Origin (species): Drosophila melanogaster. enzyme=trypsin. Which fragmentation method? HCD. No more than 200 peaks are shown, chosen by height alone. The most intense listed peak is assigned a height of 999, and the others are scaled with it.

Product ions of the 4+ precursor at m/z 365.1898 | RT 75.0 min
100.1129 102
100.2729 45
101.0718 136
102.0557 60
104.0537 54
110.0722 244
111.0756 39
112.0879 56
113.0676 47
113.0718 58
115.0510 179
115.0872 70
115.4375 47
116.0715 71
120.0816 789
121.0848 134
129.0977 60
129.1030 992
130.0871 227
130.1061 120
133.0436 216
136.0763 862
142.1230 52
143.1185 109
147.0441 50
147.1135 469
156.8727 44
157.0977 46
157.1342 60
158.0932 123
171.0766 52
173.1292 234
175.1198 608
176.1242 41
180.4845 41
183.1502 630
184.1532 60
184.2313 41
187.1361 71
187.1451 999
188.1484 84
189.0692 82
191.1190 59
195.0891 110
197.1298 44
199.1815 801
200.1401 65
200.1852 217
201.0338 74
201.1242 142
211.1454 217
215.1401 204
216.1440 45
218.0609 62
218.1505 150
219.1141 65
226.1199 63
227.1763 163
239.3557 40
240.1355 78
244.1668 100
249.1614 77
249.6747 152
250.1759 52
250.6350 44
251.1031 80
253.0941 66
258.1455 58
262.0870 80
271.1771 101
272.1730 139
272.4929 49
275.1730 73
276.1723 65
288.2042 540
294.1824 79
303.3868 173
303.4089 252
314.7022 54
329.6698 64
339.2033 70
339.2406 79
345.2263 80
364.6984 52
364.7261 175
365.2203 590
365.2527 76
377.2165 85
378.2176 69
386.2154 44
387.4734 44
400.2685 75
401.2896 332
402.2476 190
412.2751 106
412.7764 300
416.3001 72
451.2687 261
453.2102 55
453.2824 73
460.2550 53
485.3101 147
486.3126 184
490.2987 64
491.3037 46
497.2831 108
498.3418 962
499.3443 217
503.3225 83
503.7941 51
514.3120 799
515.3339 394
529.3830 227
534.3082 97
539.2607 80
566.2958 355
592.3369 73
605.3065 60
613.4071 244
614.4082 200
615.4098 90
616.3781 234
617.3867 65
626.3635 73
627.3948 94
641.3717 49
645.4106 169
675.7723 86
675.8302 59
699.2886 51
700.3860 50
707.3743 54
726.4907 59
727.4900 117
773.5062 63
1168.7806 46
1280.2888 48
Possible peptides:
1. GGC(cam)TGHDKFPILR (prob. 99%)
Chemical formula: C63H100N20O18S | Monoisotopic mass: 1456.7245 Da | Intensity explained: 24% | Bonds covered: 8 of 12
Annotated peaks:
y1 175.1198
y2 288.2042
y3 401.2896
y4 498.3418
y4(2+) 249.6747
y5 645.4106
y6 773.5062
y10(2+) 592.3369
b2 115.0510
y1-NH3 158.0932
y2-NH3 271.1771
int KFPI 486.3126
immonium H 110.0722
immonium R-NH3 112.0879
immonium F 120.0816
immonium C(cam) 133.0436
immonium H iso1 111.0756
immonium F iso1 121.0848
y1 iso1 176.1242
y4(2+) iso1 250.1759
y4 iso1 499.3443